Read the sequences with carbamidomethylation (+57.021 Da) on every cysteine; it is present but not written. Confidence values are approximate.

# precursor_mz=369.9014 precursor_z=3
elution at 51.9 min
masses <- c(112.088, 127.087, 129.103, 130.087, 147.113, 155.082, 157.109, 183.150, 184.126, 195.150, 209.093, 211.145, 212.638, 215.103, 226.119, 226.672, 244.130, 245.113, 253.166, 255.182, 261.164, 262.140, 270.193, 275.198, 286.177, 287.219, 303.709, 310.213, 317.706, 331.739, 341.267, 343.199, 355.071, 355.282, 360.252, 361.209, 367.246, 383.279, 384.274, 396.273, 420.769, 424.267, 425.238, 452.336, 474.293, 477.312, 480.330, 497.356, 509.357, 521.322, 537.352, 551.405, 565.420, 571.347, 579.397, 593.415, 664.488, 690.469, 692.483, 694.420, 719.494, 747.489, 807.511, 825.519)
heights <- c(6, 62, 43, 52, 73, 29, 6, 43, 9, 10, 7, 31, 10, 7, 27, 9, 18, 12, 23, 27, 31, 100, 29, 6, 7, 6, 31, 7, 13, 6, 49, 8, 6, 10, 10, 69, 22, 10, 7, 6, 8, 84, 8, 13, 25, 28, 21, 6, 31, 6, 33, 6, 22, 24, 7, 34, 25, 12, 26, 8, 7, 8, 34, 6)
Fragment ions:
  112.09 R-NH3 immonium
  127.09 a2
  129.10 y1-H2O
  130.09 y1-NH3
  147.11 y1
  155.08 b2
  183.15 int PI-CO
  211.15 int PI
  212.64 b4++
  215.10 int VD
  244.13 y2-H2O
  245.11 y2-NH3
  262.14 y2
  270.19 int IR
  286.18 y5++
  310.21 int PIV
  317.71 b6++
  343.20 y3-H2O
  361.21 y3
  367.25 int PIR
  383.28 int IRL
  396.27 a4
  420.77 y7++
  424.27 b4
  425.24 int PIVD
  474.29 y4
  477.31 y8++
  480.33 int PIRL
  509.36 a5
  537.35 b5
  571.35 y5
  690.47 int PIRLPI
  719.49 a7
  747.49 b7
Likeliest peptide: GPIRLPIVDK, 0.99
Modified residues: none | Chemical formula: C51H90N14O13 | Precursor mass error: +1.1 ppm | Bonds covered: 8 of 9 | Neutral mass: 1106.682 Da

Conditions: Derived from Homo sapiens. Fragmentation type: HCD.